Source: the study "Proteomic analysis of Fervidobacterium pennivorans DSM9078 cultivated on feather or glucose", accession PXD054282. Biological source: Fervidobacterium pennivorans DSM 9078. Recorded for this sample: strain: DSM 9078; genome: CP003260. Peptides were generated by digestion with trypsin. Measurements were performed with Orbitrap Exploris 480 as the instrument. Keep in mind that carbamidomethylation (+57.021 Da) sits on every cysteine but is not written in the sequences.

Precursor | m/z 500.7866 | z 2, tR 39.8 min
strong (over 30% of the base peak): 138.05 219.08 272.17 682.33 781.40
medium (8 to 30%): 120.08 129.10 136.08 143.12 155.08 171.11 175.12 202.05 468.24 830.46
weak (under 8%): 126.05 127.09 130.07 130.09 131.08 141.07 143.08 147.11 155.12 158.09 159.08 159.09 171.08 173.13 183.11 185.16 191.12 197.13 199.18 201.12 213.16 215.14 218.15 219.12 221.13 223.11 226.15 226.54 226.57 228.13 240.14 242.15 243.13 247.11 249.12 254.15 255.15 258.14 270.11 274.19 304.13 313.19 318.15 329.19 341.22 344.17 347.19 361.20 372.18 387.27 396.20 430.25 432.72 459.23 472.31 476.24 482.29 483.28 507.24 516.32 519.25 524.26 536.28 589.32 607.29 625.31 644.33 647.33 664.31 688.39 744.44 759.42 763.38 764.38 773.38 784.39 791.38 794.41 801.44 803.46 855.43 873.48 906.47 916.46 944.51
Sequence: AVAAVLEEAK
How sure: strong
Lower-ranked matches: -
Modified residues: none
Molecular formula: C44H77N11O15
Calculated monoisotopic mass: 999.5601 Da
Share of listed intensity explained: 16%
Cleavages seen: 8 of 9
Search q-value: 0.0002
Protein match: Methionine aminopeptidase (map, H9UD75)
Location: 19-28
Organism: Fervidobacterium pennivorans
Precursor neutral mass: 999.559 Da
Order not shown by the fragments: A1-V2
Peak labels: y1-H2O = 129.10, y1-NH3 = 130.09, a2 = 143.12, y1 = 147.11, b2 = 171.11, y2-NH3 = 201.12, y2 = 218.15, b3 = 242.15, b4 = 313.19, y3 = 347.19, y4 = 476.24, y5 = 589.32, y6 = 688.39, y7 = 759.42, y8 = 830.46
Likely also present: AM[+15.9949]VGTYWR (2+, m/z 500.24): y1 = 175.12, b2 = 219.08, b3 = 318.15, y2 = 361.20, y3 = 524.26, y4 = 625.31, y5 = 682.33, y6 = 781.40